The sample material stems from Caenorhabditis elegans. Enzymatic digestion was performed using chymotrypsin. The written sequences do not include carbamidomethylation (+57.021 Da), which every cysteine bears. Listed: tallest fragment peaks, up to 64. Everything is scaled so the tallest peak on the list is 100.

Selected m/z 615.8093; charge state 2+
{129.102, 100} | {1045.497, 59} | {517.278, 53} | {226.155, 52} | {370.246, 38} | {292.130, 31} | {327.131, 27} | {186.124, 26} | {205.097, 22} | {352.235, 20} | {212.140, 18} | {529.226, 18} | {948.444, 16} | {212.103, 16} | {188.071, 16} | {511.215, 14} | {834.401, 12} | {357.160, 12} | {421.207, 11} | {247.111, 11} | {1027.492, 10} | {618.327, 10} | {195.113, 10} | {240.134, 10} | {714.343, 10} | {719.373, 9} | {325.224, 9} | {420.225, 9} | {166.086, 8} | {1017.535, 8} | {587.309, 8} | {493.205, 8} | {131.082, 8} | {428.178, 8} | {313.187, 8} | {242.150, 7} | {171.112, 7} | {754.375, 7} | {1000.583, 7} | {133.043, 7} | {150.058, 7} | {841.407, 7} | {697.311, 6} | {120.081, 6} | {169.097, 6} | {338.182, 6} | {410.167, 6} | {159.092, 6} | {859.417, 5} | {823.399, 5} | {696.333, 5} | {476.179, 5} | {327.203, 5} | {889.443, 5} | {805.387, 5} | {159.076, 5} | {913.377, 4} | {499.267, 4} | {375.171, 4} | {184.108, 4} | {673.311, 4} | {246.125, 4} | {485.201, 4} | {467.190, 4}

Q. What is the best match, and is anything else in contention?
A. GKPNDTTPKSW
Match confidence: confident, 99%

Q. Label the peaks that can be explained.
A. 159.092: immonium W, 169.097: b(2)-NH3, 186.124: b(2), 205.097: y(1), 292.130: y(2), 313.187: internal-PKS, 327.131: internal-PND, 327.203: internal-TPK, 420.225: y(3), 428.178: internal-PNDT, 499.267: y(4)-H2O, 517.278: y(4), 529.226: internal-PNDTT, 618.327: y(5), 696.333: b(7)-H2O, 697.311: b(7)-NH3, 714.343: b(7), 719.373: y(6), 834.401: y(7), 948.444: y(8), 1027.492: y(9)-H2O, 1045.497: y(9)

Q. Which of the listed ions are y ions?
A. y1, y2, y3, y4, y5, y6, y7, y8 and y9.

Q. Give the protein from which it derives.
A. Putative H/ACA ribonucleoprotein complex subunit 4 (dkc-1, O17919), residues 390 to 400.